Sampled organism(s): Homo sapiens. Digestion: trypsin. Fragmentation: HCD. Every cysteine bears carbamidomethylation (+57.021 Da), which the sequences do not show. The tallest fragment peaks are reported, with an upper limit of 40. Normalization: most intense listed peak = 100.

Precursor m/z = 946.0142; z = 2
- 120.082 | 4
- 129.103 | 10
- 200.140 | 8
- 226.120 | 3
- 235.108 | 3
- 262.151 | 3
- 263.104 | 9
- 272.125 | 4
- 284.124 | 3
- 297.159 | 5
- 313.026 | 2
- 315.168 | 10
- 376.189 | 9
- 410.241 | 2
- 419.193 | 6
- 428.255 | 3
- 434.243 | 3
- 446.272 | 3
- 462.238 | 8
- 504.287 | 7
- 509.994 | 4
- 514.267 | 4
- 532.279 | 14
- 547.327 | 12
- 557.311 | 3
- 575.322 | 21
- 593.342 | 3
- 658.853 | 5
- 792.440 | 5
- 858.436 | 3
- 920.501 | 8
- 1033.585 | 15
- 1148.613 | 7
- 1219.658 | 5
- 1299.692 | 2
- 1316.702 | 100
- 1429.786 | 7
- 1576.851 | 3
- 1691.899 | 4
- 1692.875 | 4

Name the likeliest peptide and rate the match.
{"AKDFLPADIQAQFAISR": 0.99}

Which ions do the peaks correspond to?
120.08: immonium F; 200.14: b2; 235.11: internal DF-CO; 262.15: y2; 263.10: internal DF; 284.12: internal PAD; 297.16: b3-H2O; 315.17: b3; 376.19: internal DFL; 434.24: a4; 446.27: y4; 462.24: b4; 504.29: internal KDFL; 547.33: a5; 557.31: b5-H2O; 575.32: b5; 593.34: y5; 658.85: y12(2+); 792.44: y7; 858.44: b8; 920.50: y8; 1033.59: y9; 1148.61: y10; 1219.66: y11; 1316.70: y12; 1429.79: y13; 1576.85: y14

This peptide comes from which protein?
Sorting nexin-8 (SNX8, Q9Y5X2), residues 206 to 222.

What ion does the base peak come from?
The annotation at m/z 1316.702 is y12, which stands for the last 12 residues (PADIQAQFAISR), charge 1+.

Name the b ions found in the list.
b2, b3, b4, b5 and b8.